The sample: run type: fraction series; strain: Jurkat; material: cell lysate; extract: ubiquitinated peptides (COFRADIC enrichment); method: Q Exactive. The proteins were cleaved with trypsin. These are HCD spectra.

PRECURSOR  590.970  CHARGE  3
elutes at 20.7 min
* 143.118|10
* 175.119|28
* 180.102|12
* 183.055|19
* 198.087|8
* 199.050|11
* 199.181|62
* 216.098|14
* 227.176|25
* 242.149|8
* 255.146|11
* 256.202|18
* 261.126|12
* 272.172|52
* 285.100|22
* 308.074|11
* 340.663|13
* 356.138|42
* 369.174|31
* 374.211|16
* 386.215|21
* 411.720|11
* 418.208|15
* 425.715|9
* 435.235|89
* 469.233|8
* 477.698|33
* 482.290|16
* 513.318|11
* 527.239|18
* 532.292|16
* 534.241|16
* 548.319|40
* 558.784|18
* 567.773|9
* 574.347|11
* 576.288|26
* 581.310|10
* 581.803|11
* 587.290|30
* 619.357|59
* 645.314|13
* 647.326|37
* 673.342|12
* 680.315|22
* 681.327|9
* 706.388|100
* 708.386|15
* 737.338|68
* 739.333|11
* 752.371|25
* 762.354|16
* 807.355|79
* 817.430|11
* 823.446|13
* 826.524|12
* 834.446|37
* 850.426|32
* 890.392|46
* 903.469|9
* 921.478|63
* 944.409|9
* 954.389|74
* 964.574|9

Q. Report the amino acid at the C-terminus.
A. Arginine (R)

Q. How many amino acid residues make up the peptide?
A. 16 residues.

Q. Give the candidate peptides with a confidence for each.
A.
1) M[Oxidation]HAPGK[Acetyl]GLSQSALPYR - 0.98

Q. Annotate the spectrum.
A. 143.118 imm. K(ac); 175.119 y1; 198.087 int(SQ-H2O); 216.098 int(SQ); 285.100 b2; 340.663 b6²⁺; 356.138 b3; 369.174 b7²⁺; 418.208 y3-NH3; 425.715 b8²⁺; 435.235 y3; 469.233 b9²⁺; 548.319 y4; 567.773 b11-H2O²⁺; 619.357 y5; 673.342 b7-CH4SO; 680.315 b6; 706.388 y6; 708.386 y13²⁺; 737.338 b7; 834.446 y7; 850.426 b8; 903.469 y8-H2O; 921.478 y8

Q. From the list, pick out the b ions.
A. b2, b3, b6, b7, b8 and b9.